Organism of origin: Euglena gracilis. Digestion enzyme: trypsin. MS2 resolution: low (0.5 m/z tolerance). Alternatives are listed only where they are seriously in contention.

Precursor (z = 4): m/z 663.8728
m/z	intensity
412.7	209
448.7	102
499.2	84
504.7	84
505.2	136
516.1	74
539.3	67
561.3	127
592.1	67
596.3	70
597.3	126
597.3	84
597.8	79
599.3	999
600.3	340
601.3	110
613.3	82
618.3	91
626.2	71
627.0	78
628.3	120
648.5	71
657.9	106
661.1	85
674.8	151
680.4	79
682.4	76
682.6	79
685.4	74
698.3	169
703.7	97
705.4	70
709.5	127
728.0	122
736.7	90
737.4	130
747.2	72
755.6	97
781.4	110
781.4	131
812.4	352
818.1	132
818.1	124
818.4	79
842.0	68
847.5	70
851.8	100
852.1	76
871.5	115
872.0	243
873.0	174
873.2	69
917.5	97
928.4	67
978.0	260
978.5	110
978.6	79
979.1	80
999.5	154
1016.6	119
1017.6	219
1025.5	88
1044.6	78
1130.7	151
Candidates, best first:
- VTTGARIFAVLKGVVDGGVNVPHSMK (fairly confident)
Formula: C118H198N34O33S | Matched intensity: 37% | Bond coverage: 9 of 25 | Source protein: 60S large subunit ribosomal protein uL18 (A0A7L5NT06)
Peak identities:
412.7	209	?
448.7	102	?
499.2	84	?
504.7	84	?
505.2	136	b15+++
516.1	74	?
539.3	67	?
561.3	127	?
592.1	67	?
596.3	70	?
597.3	126	?
597.3	84	?
597.8	79	?
599.3	999	y5+
600.3	340	y5+ 13C
601.3	110	?
613.3	82	?
618.3	91	?
626.2	71	?
627.0	78	?
628.3	120	?
648.5	71	?
657.9	106	b13++
661.1	85	?
674.8	151	?
680.4	79	y6-H2O+
682.4	76	b7-NH3+
682.6	79	?
685.4	74	?
698.3	169	y6+ or y14++
703.7	97	?
705.4	70	?
709.5	127	?
728.0	122	?
736.7	90	?
737.4	130	?
747.2	72	?
755.6	97	?
781.4	110	?
781.4	131	?
812.4	352	y7+
818.1	132	?
818.1	124	?
818.4	79	?
842.0	68	?
847.5	70	?
851.8	100	?
852.1	76	?
871.5	115	?
872.0	243	b18++
873.0	174	?
873.2	69	?
917.5	97	b9+
928.4	67	?
978.0	260	?
978.5	110	b20++
978.6	79	?
979.1	80	?
999.5	154	b10-NH3+
1016.6	119	b10+
1017.6	219	?
1025.5	88	y10+
1044.6	78	?
1130.7	151	?